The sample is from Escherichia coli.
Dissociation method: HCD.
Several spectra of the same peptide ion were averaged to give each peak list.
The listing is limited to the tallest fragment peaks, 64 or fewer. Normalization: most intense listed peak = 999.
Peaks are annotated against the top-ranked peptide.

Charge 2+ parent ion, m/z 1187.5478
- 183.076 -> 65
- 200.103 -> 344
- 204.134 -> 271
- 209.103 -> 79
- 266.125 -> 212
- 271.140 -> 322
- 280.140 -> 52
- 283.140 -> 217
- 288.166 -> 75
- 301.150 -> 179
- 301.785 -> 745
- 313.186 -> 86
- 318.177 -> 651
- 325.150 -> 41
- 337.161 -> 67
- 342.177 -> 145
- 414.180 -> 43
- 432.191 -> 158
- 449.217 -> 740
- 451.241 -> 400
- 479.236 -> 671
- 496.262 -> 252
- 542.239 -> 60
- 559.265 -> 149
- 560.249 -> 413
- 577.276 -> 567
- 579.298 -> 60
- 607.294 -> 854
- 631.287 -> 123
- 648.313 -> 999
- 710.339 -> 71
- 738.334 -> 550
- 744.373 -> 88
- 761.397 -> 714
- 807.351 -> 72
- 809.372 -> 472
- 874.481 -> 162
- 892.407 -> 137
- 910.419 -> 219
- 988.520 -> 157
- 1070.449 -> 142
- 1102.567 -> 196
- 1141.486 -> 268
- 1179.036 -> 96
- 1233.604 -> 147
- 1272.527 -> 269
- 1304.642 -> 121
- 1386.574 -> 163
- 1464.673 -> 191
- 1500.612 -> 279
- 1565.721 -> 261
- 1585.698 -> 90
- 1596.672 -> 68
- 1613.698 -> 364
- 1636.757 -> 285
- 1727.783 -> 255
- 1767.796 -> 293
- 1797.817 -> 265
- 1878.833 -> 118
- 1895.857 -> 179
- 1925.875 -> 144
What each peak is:
mz,ion
204.134,y2 +GK
318.177,y3 +N
449.217,y4 +M
577.276,y5 +Q
648.313,y6 +A
761.397,y7 +L
874.481,y8 +I
988.520,y9 +N
1102.567,y10 +N
1233.604,y11 +M
1304.642,y12 +A
1464.673,y13 +C[Carbamidomethyl]
1565.721,y14 +T
1636.757,y15 +A
1767.796,y16 +M
1895.857,y17 +Q
200.103,b2 +AQ
271.140,b3 +A
342.177,b4 +A
479.236,b5 +H
607.294,b6 +Q
738.334,b7 +M
809.372,b8 +A
910.419,b9 +T
1070.449,b10 +C[Carbamidomethyl]
1141.486,b11 +A
1272.527,b12 +M
1386.574,b13 +N
1500.612,b14 +N
1613.698,b15 +I
807.351,b15^2
1797.817,b17 +LA
1925.875,b18 +Q
301.150,y3-NH3
432.191,y4-NH3
560.249,y5-NH3
631.287,y6-NH3
744.373,y7-NH3
1878.833,y17-NH3
183.076,b2-NH3
325.150,b4-NH3
892.407,b9-H2O
1596.672,b15-NH3
451.241,a5
579.298,a6
710.339,a7
1585.698,a15
1179.036,precursor-NH3^2
209.103,internal-AH
266.125,internal-HQ
280.140,internal-AAH
313.186,internal-LAQ
337.161,internal-AHQ
Ranked matches:
1. AQAAHQMATC[Carbamidomethyl]AMNNILAQMNGK (very high)
Modified residues: carbamidomethylation on C10; Calculated mass: 2373.0810 Da; Intensity explained: 89%; Bonds covered: 19 of 21; Protein: Type II NADH:quinone oxidoreductase (ndh, P00393); Residues: 331-352; Protein's organism: Escherichia coli